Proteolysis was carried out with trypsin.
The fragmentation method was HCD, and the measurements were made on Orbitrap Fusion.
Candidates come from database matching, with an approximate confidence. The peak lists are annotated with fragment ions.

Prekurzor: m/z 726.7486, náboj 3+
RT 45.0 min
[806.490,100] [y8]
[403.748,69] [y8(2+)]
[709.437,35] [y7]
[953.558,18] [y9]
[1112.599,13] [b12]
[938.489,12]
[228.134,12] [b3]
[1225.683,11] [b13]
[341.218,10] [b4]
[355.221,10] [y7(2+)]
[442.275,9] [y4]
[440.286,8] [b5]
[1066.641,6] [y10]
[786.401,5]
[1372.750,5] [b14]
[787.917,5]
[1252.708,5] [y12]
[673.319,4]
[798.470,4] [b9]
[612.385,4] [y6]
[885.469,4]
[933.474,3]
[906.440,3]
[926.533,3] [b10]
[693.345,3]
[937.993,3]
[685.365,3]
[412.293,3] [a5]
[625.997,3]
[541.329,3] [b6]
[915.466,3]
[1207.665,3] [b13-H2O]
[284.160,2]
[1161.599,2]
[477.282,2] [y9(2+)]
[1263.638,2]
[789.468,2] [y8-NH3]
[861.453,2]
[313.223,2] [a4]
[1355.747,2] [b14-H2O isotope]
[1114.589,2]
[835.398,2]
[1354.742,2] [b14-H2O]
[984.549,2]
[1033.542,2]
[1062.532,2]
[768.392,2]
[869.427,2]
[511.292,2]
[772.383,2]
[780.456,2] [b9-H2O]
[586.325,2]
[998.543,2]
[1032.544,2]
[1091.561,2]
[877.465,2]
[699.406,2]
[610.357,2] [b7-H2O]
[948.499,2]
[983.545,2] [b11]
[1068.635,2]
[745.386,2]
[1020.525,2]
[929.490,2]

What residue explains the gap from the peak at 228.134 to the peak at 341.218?
Peak-to-peak difference 113.084; matches leucine or isoleucine (L/I), residue mass 113.084.

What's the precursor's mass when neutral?
2177.224 Da [(m/z − 1.00728) × 3].

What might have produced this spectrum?
1. GAVLVTSGLQGELFPPGLPVAR | 99%

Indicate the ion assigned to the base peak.
m/z 806.490 corresponds to y8, i.e. the last 8 residues (PPGLPVAR), charge 1+.

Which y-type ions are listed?
y4, y6, y7, y8, y9, y10 and y12.

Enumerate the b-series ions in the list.
b3, b4, b5, b6, b9, b10, b11, b12, b13 and b14.

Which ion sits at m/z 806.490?
That's y8 at m/z 806.490, in other words the last 8 residues (PPGLPVAR), charge 1+.